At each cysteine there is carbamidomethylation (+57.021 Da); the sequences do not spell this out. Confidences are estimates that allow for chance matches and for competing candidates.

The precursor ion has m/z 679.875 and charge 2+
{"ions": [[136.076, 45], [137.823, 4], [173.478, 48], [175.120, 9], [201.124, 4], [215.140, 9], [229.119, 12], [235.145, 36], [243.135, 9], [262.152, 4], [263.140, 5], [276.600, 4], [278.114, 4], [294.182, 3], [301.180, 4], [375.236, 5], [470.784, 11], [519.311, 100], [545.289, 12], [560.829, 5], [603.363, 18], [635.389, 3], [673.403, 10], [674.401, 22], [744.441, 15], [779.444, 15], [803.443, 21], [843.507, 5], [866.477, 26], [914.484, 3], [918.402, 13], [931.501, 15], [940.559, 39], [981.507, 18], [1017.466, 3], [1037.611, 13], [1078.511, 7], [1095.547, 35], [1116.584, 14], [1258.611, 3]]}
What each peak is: 175.12: y1, 673.40: y7, 744.44: y8, 843.51: y9, 940.56: y10, 470.78: y10^2, 1037.61: y11, 519.31: y11^2, 560.83: y12-H2O^2, 294.18: int(PPV), 136.08: imm. Y
Best hit: YGTPPVATAVGGLR
Probability: 90%
Lower-ranked matches: none
Formula: C61H99N17O18 | Bonds covered: 6 of 13 | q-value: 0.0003 | Source protein: Glycogen synthase (glgA, Q729V4) | Location: 397-410 | Neutral mass: 1357.735 Da | Order taken from the database: Y1-T3, T8-L13
Further peaks fit a co-eluting peptide: VYNDSGSFLLSR/2 at m/z 679.34, with 262.15: y2, 263.14: b2, 375.24: y3, 635.39: y5, 779.44: y7, 866.48: y8, 981.51: y9, 1095.55: y10, 1258.61: y11

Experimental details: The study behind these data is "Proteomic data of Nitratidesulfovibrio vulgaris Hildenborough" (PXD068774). The sample originates from Nitratidesulfovibrio vulgaris str. Hildenborough. Cell pellets freeze-thaw lysed, deoxycholate, DTT/IAA, in-solution trypsin digestion, BSA spike, C18 ziptip desalting; nanoLC C18 120-min gradient, Orbitrap Fusion positive mode, CID MS2 in ion trap, label-free. Sample details: strain: Hildenborough DSM 644; material: whole cell pellet; treatment: no sulfamethoxazole; dose: 0 µM; medium: hydrogen, acetate, sulfate; time: day 31, late stationary phase; extract: tryptic digest of crude extract. Digestion protease: trypsin. The measurements used Orbitrap Fusion as the mass spectrometer and HCD for fragmentation.